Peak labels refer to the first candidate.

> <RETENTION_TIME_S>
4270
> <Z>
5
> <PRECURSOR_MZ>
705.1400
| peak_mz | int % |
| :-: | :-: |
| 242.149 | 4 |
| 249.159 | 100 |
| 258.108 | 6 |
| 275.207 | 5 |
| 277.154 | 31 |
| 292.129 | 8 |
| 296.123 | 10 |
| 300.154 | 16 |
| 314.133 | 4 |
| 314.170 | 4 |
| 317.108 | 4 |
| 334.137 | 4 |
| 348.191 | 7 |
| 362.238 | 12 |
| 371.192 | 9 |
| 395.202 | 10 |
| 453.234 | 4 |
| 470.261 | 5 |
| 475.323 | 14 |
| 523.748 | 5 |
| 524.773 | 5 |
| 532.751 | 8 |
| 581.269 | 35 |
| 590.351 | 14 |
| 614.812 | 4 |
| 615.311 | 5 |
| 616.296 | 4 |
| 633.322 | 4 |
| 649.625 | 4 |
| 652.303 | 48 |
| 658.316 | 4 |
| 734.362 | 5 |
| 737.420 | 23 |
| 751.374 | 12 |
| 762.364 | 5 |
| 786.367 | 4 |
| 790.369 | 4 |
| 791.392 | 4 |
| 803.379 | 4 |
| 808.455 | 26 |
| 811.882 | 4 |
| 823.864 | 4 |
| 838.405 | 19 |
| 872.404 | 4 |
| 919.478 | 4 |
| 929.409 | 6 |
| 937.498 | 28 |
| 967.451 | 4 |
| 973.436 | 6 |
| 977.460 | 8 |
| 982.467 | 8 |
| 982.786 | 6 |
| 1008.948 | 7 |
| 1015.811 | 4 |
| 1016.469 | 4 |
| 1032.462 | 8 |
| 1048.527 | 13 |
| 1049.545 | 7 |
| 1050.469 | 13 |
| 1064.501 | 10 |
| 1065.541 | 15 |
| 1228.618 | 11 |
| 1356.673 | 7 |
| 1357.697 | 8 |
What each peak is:
- y(2)+ +KK, 275.207
- y(3)+ +S, 362.238
- y(4)+ +I, 475.323
- y(5)+ +D, 590.351
- y(6)+ +F, 737.420
- y(7)+ +A, 808.455
- y(8)+ +E, 937.498
- y(10)+ +YQ, 1228.618
- y(10)++, 614.812
- y(12)+ +GA, 1356.673
- y(26)+++, 982.467
- b(2)+ +YL, 277.154
- b(3)+ +A, 348.191
- y(8)-H2O+, 919.478
- y(9)-NH3+, 1048.527
- y(9)-NH3++, 524.773
- y(13)-NH3++, 734.362
- a(2)+, 249.159
- int. QE, 258.108
- int. YQ, 292.129
- int. AEV, 300.154
- int. LAE, 314.170
- int. DNS, 317.108
- int. AFD, 334.137
- int. AEVA, 371.192
- y(10)++ isotope, 615.311
Peptide matches:
* YLAEVAC(+57.02)GDDRKQTIDNSQGAYQEAFDISKK via the M+1 peak [90%]
Modified residues: carbamidomethylation on C7
From protein: 14-3-3 protein theta (YWHAQ, P27348)
Protein's organism: Homo sapiens
Measured neutral mass: 3520.664 Da (M+1 peak)

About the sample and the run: Organism of origin: Homo sapiens. Recorded for this sample: material: cultured cells; fraction: HILIC fraction 13. Enzyme used for proteolysis: trypsin. Peptides were fragmented with HCD.